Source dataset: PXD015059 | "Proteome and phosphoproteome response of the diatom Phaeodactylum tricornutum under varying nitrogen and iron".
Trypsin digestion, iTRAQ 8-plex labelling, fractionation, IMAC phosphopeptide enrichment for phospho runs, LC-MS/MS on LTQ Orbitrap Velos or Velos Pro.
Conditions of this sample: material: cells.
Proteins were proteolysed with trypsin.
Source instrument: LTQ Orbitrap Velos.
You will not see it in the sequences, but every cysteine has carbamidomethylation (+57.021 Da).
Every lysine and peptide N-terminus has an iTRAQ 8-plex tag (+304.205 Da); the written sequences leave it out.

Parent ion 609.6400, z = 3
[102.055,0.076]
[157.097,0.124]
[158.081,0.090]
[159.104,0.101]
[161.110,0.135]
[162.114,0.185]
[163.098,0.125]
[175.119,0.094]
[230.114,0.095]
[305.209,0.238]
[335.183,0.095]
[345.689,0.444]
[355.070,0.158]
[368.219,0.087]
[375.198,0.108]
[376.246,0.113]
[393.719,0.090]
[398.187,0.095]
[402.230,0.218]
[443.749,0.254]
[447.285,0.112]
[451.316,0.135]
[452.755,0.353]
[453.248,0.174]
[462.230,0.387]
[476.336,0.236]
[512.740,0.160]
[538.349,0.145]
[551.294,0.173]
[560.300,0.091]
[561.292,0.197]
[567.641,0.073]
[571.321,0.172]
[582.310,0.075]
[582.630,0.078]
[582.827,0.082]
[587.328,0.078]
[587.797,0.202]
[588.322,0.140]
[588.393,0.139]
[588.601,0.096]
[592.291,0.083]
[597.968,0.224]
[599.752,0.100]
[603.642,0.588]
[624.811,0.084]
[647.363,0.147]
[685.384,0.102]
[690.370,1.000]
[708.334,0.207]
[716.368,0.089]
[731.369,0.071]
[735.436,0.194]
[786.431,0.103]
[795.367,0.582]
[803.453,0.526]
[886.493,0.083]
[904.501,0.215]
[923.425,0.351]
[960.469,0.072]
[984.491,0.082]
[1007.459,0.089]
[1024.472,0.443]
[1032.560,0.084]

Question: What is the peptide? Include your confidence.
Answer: AANELTQSM(+15.99)VSAER
Estimated confidence: very high, 99%

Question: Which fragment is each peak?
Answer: 690.37 b4, 603.64 precursor-18^3, 795.37 y7, 803.45 b5, 1024.47 y9, 462.23 y4, 923.43 y8, 904.50 b6, 708.33 y6, 561.29 y5, 512.74 y9^2, 376.25 b1, 447.29 b2, 375.20 y3, 786.43 b5-17, 230.11 internal-TQ, 398.19 y7^2, 175.12 y1, 1032.56 b7, 886.49 b6-18, 102.06 Imm-E, 960.47 y9-64, 731.37 y7-64

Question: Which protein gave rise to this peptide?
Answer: Uncharacterized protein (PTTT1_LOCUS4792, A0A8J9RZY5), residues 185 to 198.